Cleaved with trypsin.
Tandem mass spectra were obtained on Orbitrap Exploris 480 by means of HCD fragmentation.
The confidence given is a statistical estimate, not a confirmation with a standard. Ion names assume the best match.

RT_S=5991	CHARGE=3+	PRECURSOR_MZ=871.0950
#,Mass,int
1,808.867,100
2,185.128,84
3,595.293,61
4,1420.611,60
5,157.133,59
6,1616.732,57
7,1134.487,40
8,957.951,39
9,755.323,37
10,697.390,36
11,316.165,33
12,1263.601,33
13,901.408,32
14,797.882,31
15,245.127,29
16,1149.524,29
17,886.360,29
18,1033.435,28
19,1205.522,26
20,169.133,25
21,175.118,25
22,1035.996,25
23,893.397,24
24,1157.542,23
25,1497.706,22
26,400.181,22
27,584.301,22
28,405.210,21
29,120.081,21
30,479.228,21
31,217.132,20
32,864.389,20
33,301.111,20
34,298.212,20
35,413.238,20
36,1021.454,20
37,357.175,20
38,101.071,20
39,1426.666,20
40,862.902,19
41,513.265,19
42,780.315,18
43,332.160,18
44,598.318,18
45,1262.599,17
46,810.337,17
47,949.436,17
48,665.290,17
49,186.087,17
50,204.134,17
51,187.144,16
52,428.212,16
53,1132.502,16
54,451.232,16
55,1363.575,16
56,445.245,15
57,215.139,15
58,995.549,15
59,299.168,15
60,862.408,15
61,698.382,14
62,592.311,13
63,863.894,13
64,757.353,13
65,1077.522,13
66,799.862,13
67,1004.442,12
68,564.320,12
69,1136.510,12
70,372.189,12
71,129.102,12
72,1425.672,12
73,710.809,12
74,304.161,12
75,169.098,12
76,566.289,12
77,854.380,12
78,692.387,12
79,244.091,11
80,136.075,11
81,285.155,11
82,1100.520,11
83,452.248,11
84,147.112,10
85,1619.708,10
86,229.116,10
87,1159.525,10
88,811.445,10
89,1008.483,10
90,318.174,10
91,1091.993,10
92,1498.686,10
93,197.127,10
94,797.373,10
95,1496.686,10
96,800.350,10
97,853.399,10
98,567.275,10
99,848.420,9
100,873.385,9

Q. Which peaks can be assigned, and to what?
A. 175.118 is y1 +R, 304.161 is y2 +E, 595.293 is y5 +PGH, 755.323 is y6 +C(cam), 886.360 is y7 +M, 1033.435 is y8 +F, 1134.487 is y9 +T, 1205.522 is y10 +A, 1363.575 is y12 +GT, 1420.611 is y13 +G, 710.809 is y13^2+, 1616.732 is y15 +PV, 808.867 is y15^2+, 901.408 is y17^2+ +GQ, 957.951 is y18^2+ +I, 1035.996 is y20^2+ +GV, 1157.542 is y22^2+ +DQ, 185.128 is b2 +AL, 298.212 is b3 +I, 413.238 is b4 +D, 598.318 is b6 +QG, 697.390 is b7 +V, 995.549 is b10 +IGQ, 799.862 is y15-H2O^2+, 800.350 is y15-NH3^2+, 863.894 is y16-H2O^2+, 864.389 is y16-NH3^2+, 949.436 is y18-NH3^2+, 157.133 is a2, 169.133 is int PV-CO, 186.087 is int QG, 197.127 is int PV, 229.116 is int ID, 244.091 is int DQ, 285.155 is int QGV, 357.175 is int IDQ, 400.181 is int DQGV, 101.071 is Q immonium, 120.081 is F immonium

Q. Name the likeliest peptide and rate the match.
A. ALIDQGVIGQPVGGTATFMC(cam)PGHER
How sure: 99%
Competing matches: none in contention